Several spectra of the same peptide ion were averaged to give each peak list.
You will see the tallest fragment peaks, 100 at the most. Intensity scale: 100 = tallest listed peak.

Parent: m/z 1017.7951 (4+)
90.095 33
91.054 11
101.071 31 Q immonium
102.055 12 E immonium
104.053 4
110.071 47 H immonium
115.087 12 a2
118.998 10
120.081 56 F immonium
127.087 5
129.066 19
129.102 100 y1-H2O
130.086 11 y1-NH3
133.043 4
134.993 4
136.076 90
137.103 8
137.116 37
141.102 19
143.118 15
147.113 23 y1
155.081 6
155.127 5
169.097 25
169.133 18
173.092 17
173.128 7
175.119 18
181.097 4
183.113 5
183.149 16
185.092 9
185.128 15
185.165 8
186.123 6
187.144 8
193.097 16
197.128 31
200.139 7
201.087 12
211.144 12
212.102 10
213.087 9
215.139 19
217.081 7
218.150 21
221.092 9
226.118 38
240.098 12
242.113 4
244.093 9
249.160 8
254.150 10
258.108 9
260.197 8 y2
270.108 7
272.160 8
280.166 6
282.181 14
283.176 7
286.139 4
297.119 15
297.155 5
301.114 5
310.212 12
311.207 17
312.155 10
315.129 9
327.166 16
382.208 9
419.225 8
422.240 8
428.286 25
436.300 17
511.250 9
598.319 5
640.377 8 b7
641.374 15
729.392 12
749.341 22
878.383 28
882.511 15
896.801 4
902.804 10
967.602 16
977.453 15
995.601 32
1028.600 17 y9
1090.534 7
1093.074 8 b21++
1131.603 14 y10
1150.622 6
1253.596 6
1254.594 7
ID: AAVKGNVINLSLGFSHPVDHQLPAGITAECPTQTEIVLK (prob. 0.60)

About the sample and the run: The specimen is from Escherichia coli. Dissociation method: HCD.